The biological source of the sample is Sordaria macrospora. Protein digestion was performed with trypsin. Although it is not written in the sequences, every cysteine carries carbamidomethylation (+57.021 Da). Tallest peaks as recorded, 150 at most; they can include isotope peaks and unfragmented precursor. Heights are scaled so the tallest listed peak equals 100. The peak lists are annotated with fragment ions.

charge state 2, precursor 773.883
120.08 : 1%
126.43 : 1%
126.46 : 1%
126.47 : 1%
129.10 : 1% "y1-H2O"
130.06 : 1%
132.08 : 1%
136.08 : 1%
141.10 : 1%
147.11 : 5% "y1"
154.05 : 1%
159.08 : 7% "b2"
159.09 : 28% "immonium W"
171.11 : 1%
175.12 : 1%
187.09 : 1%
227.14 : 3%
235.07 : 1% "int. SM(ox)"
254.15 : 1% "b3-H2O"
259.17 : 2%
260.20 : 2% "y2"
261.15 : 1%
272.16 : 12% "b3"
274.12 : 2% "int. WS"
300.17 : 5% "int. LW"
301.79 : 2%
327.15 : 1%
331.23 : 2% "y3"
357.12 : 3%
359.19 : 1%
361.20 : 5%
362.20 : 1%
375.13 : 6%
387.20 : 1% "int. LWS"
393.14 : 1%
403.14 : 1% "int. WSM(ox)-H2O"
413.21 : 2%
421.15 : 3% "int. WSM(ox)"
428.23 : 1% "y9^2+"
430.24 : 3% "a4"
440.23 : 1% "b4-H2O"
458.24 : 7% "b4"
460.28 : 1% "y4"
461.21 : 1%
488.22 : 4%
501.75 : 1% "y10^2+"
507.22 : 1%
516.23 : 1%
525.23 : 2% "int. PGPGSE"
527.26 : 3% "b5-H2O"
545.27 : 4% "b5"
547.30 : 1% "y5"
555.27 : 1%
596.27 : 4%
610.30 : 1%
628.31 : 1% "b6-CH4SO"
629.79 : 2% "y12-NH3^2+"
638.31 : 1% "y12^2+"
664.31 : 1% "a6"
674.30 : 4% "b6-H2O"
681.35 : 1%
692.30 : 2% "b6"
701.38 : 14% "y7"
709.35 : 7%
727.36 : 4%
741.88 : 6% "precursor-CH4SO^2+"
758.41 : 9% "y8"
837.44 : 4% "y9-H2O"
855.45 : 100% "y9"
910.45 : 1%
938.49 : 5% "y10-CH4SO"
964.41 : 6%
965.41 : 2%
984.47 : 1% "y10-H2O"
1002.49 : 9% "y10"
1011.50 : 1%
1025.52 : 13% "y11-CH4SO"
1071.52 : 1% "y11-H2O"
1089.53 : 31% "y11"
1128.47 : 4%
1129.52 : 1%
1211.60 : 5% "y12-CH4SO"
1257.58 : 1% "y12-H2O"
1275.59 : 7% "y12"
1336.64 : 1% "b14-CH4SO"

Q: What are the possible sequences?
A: SALWSM(ox)PGPGSEALK
Match confidence: near certain
Runners-up: none